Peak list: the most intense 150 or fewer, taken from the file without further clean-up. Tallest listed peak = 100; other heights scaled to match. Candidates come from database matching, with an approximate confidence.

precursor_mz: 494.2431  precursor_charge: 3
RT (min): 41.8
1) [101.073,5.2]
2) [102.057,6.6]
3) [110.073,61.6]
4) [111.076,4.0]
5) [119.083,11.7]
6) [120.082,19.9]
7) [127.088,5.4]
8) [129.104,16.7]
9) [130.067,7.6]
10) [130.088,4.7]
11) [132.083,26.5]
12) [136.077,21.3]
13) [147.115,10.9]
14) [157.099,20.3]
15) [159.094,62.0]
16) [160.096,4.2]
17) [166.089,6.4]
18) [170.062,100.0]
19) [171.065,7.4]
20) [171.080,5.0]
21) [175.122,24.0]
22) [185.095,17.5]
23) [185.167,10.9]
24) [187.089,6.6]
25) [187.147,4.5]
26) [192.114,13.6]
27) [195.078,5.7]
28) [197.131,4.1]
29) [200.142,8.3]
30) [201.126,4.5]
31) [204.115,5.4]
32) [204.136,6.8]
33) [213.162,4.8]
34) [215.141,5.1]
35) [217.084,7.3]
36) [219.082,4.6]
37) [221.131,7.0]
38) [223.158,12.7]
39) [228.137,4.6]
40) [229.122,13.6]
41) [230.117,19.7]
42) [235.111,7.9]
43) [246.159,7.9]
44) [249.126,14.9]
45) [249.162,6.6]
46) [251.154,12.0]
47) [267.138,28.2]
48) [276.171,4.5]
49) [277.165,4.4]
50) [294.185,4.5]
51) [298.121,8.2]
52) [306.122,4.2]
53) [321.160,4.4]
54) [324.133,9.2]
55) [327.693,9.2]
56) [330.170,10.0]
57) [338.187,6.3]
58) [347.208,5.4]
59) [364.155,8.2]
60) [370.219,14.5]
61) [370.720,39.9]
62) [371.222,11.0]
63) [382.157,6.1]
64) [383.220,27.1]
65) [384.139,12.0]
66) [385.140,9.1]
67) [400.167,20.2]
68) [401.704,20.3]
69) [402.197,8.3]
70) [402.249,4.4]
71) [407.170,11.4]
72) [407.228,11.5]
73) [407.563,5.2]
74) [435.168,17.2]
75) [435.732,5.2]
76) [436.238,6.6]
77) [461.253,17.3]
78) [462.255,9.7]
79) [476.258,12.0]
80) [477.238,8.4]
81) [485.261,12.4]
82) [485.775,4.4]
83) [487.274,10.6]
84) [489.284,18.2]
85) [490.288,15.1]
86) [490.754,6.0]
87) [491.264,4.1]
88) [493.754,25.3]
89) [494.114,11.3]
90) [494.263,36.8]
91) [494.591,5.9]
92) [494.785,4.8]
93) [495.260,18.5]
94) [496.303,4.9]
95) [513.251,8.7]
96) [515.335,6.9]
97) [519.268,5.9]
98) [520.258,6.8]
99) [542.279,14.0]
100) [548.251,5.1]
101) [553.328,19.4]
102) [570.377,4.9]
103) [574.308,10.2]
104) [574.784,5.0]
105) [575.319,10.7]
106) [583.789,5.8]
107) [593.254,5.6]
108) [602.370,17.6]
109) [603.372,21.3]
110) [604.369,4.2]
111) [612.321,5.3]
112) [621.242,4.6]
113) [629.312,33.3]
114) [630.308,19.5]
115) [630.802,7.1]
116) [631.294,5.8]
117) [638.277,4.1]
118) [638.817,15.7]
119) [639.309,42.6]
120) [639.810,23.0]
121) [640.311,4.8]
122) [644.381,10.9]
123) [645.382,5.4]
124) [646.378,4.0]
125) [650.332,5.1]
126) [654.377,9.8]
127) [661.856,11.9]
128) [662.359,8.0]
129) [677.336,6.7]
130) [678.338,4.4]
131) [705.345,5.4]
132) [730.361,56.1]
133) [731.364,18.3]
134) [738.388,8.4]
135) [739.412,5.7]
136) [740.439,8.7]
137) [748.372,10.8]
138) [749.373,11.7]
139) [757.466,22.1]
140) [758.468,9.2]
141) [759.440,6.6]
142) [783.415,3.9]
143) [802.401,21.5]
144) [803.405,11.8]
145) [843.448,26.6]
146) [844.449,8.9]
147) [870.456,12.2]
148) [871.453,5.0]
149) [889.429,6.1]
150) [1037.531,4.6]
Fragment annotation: 101.073 immonium Q | 102.057 immonium E | 110.073 immonium H | 111.076 immonium H isotope | 120.082 immonium F | 136.077 immonium Y | 159.094 immonium W | 160.096 immonium W isotope | 175.122 y1 | 298.121 b2-NH3 | 306.122 internal EGH-H2O | 321.160 y2-NH3 | 324.133 internal EGH | 338.187 y2 | 485.261 y3 | 490.754 y8++ | 519.268 y9++ | 542.279 y4 | 574.784 y10-H2O++ | 583.789 y10++ | 629.312 y5 | 638.277 b5 | 638.817 y11-H2O++ | 639.309 y11-NH3++ | 639.810 y11-NH3++ isotope | 640.311 y11-NH3++ 2nd isotope | 730.361 y6 | 731.364 y6 isotope | 843.448 y7 | 844.449 y7 isotope | 1037.531 y9
Candidate sequences: {"WQEGHLTSGFYR": 0.99}
Modified residues: none; Formula: C68H93N19O19; Mass error: +12.1 ppm; Bonds covered: 10 of 11; Protein match: 23S rRNA (Uracil(1939)-C(5))-methyltransferase RlmD (rlmD, A0A9Q3XTB7); Protein positions: 141-152; Order not shown by the fragments: W1-Q2

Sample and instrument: Protein digestion was performed with trypsin. Measured on Q Exactive HF-X (HCD).